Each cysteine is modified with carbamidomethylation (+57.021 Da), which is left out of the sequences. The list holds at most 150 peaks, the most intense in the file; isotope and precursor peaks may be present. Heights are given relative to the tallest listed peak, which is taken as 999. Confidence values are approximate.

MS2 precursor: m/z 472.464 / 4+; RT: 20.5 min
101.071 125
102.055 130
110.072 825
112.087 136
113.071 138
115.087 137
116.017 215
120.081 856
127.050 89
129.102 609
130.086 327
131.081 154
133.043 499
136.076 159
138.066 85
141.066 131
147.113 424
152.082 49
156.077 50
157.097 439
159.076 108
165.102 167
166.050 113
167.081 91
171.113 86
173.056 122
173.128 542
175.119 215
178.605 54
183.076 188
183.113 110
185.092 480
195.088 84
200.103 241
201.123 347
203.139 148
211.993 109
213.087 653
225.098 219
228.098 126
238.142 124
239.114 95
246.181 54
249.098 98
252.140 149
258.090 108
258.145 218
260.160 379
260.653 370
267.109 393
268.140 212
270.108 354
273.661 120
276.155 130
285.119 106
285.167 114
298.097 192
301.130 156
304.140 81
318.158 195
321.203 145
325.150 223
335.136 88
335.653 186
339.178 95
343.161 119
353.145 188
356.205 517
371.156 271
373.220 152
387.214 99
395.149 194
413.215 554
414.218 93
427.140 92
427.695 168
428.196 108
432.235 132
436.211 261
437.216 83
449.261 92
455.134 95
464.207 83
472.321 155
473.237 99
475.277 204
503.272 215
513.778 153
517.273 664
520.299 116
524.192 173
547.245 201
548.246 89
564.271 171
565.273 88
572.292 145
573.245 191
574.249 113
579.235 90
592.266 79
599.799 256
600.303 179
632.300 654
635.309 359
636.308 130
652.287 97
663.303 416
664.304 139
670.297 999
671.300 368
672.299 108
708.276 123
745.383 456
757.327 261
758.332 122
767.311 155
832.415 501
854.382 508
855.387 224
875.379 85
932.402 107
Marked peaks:
  147.113 y1
  276.155 y2
  413.215 y3
  573.245 y4
  670.297 y5
  335.653 y5^2
  757.327 y6
  854.382 y7
  427.695 y7^2
  200.103 b2
  356.205 b3
  178.605 b3^2
  503.272 b4
  252.140 b4^2
  663.303 b5
  875.379 b7
  932.402 b8
  129.102 y1-H2O
  130.086 y1-NH3
  258.145 y2-H2O
  652.287 y5-H2O
  183.076 b2-NH3
  339.178 b3-NH3
  475.277 a4
  635.309 a5
  270.108 int PDG
  343.161 int GTPS
  371.156 int PDGT
  395.149 int PCH
  427.140 int CHE
  432.235 int QRF
  464.207 int RFC
  524.192 int PCHE
  579.235 int PSPCH
  592.266 int QRFC
  708.276 int PSPCHE
  101.071 imm(Q)
  102.055 imm(E)
  110.072 imm(H)
  112.087 imm(R-NH3)
  120.081 imm(F)
  133.043 imm(C(cam))
  414.218 y3 iso1
  428.196 y7^2 iso1
  574.249 y4 iso1
  636.308 a5 iso1
  664.304 b5 iso1
  671.300 y5 iso1
  672.299 y5 iso2
  758.332 y6 iso1
  855.387 y7 iso1
Suggested sequence: AQRFCPDGTPSPCHEK, probability 99%
Modified residues: only the fixed ones
Matched intensity: 49%
Bonds covered: 13 of 15
Taxon: Equus caballus
Measured neutral mass: 1885.827 Da

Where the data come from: Species sampled: Equus caballus. Sample conditions: material: synovial fluid; extract: ProteoMiner depleted. The enzyme used for digestion was trypsin. The instrument in this experiment was Q Exactive.